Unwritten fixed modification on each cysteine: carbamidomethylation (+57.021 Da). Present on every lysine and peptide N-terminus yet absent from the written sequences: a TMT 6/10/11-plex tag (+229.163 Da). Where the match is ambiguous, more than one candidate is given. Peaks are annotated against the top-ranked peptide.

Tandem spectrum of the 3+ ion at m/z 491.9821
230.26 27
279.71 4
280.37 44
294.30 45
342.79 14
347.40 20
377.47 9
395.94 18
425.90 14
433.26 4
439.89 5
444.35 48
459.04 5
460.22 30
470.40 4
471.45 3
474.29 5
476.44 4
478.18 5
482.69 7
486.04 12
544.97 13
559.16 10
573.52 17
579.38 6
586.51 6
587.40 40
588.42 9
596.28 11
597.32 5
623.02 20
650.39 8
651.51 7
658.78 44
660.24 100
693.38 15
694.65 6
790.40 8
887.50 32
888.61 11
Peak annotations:
mz,ion
294.30,b1 2+
342.79,b2 2+
347.40,y7 2+
395.94,y8 2+
439.89,b4 2+
444.35,y9 2+
486.04,p-H2O 3+
544.97,b6 2+
573.52,b7 2+
579.38,y6-NH3
587.40,b1
588.42,b1 iso1
596.28,y6
597.32,y6 iso1
650.39,b9 2+
693.38,y7
790.40,y8
887.50,y9
888.61,y9 iso1
Ranking:
* KPPPPLGPGR 0.99
Modifications: only the fixed ones
Formula: C63[13C]8H118N16[15N]2O15
Error: +0.8 ppm
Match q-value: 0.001
Protein: Uncharacterized protein (PAPYR_7973, A0ABQ8UBK2)
Protein positions: 519-528

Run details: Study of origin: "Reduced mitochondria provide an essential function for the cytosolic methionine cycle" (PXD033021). Species sampled: Paratrimastix pyriformis. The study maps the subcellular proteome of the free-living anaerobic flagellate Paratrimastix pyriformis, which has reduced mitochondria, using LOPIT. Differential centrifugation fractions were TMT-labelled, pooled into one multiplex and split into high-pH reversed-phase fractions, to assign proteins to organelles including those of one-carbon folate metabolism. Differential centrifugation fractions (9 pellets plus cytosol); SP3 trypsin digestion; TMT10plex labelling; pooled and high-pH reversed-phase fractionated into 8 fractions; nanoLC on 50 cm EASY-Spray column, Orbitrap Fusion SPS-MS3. Experimental condition: material: cells; tmt channels: differential centrifugation subcellular fractions (LOPIT). Proteins were cut into peptides with trypsin. For these measurements the instrument was Orbitrap Fusion and fragmentation was done by CID. Fragment masses are of low resolution, good to about 0.5 m/z.